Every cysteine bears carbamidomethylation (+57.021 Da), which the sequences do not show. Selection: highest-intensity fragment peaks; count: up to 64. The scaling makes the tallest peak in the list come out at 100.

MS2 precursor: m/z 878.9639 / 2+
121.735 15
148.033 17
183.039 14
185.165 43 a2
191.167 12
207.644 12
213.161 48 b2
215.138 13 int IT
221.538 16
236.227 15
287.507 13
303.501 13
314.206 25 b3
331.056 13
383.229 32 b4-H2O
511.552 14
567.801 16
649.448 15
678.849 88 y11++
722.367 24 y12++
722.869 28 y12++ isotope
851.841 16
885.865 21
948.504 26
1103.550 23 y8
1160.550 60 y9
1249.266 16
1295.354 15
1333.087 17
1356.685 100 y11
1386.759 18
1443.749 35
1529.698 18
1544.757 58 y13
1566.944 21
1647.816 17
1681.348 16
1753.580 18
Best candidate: VITSPVGPYYKTGFK[+100.0160] (0.25); or VITSPVGPYYK[+100.0160]TGFK (0.10); or none of these (0.65)

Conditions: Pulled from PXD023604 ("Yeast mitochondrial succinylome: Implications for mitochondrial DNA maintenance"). Species: Saccharomyces cerevisiae. The digesting enzyme was trypsin. Spectra were recorded on LTQ Orbitrap Elite using HCD fragmentation.